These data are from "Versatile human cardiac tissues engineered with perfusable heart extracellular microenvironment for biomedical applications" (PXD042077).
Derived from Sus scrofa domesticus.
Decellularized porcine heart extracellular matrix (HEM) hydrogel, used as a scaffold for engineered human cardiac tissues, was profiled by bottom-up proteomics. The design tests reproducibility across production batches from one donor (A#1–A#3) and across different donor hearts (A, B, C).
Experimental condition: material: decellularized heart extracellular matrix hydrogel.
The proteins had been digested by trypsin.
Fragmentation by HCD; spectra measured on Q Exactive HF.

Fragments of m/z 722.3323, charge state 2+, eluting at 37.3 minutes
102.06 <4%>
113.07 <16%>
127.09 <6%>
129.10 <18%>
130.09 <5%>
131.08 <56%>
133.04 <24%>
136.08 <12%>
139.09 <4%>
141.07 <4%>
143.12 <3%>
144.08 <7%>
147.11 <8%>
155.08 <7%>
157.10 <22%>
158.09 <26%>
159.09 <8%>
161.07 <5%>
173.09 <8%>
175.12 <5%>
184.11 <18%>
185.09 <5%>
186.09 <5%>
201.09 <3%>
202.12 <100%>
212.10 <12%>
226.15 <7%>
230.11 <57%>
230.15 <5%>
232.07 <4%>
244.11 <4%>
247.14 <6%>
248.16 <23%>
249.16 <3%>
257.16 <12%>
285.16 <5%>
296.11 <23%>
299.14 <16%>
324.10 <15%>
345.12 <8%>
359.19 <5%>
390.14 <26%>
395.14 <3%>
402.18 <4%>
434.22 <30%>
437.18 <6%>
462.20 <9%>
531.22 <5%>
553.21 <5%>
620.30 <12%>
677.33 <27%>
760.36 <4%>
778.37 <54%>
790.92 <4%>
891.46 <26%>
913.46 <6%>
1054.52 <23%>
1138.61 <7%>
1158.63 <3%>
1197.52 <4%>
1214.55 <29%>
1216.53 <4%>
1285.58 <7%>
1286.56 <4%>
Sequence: (cam)-TAC(cam)YITGWGETK (prob. 0.85)
Modified residues: carbamidomethylation on the N-terminus and carbamidomethylation on C3 | Theoretical neutral mass: 1442.6500 Da | Precursor mass error: +0.0 ppm | Bond coverage: 10 of 11
Identified fragments: 102.06 imm(E), 129.10 y_1-H2O, 130.09 y_1-NH3, 131.08 a_1, 133.04 imm(C(cam)), 136.08 imm(Y), 147.11 y_1, 159.09 imm(W), 202.12 a_2, 212.10 b_2-H2O, 230.11 b_2, 232.07 int(AC(cam)), 244.11 int(GW), 248.16 y_2, 296.11 int(C(cam)Y-CO), 324.10 int(C(cam)Y), 359.19 y_3-H2O, 390.14 b_3, 395.14 int(AC(cam)Y), 402.18 int(TGWG), 434.22 y_4, 437.18 int(C(cam)YI), 553.21 b_4, 620.30 y_5, 677.33 y_6, 760.36 y_7-H2O, 778.37 y_7, 891.46 y_8, 1054.52 y_9, 1197.52 y_10-NH3, 1214.55 y_10, 1285.58 y_11